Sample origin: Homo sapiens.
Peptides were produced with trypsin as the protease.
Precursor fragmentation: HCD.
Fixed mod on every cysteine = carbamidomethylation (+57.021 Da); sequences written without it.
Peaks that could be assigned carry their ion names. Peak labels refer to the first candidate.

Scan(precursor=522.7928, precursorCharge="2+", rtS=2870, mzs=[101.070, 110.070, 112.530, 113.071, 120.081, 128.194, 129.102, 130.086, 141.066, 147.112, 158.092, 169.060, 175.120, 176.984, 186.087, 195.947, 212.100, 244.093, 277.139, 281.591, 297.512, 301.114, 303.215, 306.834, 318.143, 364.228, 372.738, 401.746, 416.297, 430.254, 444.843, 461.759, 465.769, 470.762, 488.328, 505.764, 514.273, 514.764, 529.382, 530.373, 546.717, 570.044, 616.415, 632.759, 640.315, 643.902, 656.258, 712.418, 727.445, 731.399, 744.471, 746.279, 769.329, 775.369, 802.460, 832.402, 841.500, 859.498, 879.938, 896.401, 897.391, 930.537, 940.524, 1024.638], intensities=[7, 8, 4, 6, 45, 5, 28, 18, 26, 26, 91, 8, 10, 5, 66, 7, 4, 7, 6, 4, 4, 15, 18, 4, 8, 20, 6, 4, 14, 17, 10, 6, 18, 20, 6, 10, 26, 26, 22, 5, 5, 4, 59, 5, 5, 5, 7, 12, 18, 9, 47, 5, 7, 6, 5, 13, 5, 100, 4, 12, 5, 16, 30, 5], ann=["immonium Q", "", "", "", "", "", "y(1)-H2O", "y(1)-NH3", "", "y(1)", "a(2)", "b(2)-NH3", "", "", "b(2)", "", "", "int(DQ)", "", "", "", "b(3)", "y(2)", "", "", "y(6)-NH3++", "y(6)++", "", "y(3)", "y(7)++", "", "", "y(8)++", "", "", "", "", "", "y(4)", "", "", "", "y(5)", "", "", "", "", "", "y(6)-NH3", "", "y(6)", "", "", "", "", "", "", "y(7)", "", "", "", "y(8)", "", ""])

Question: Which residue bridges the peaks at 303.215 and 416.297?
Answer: The spacing of 113.082 matches leucine or isoleucine (L/I), whose residue mass is 113.084.

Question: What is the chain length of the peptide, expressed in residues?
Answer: A total of 9 residues.

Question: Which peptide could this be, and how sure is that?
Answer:
1. NADQSLIRK - confident